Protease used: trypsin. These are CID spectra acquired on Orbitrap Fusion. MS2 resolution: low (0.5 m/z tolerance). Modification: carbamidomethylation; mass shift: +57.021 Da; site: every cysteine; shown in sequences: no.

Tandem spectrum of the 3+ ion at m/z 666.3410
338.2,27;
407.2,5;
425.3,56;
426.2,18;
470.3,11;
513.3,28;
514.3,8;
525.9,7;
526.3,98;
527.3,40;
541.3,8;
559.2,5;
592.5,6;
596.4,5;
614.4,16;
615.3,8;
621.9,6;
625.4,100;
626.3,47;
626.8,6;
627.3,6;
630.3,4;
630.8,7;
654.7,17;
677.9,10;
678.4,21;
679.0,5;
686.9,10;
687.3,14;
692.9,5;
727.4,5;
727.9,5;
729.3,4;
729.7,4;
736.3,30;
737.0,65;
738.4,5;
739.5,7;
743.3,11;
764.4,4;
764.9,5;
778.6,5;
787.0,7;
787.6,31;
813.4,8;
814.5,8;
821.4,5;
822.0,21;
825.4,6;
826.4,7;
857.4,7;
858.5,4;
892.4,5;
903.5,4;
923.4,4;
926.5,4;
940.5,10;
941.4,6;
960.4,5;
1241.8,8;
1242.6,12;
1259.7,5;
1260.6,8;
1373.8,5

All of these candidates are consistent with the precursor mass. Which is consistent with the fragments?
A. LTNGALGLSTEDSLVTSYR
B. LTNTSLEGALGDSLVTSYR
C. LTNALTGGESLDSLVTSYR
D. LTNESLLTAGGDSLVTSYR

Choice C (LTNALTGGESLDSLVTSYR). Series b and y, matched ions: 11 for A, 11 for B, 15 for C and 11 for D.

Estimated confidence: 99%
Interpreted peaks: [(625.4, "y5"), (526.3, "y4"), (425.3, "y3"), (626.3, "y5 isotope"), (736.3, "b15^2"), (513.3, "b5"), (338.2, "y2"), (426.2, "y3 isotope"), (614.4, "b6"), (687.3, "b14^2"), (1242.6, "b13-NH3"), (743.3, "y14^2"), (677.9, "b14-H2O^2"), (940.5, "y8"), (615.3, "b6 isotope"), (514.3, "b5 isotope"), (787.0, "b16^2"), (857.4, "b9"), (941.4, "y8 isotope"), (825.4, "y7"), (821.4, "b17-H2O^2"), (738.4, "y6"), (407.2, "y3-H2O"), (1259.7, "b13"), (727.4, "b15-H2O^2"), (596.4, "b6-H2O"), (630.3, "b13^2"), (858.5, "b9 isotope"), (926.5, "b10-H2O")]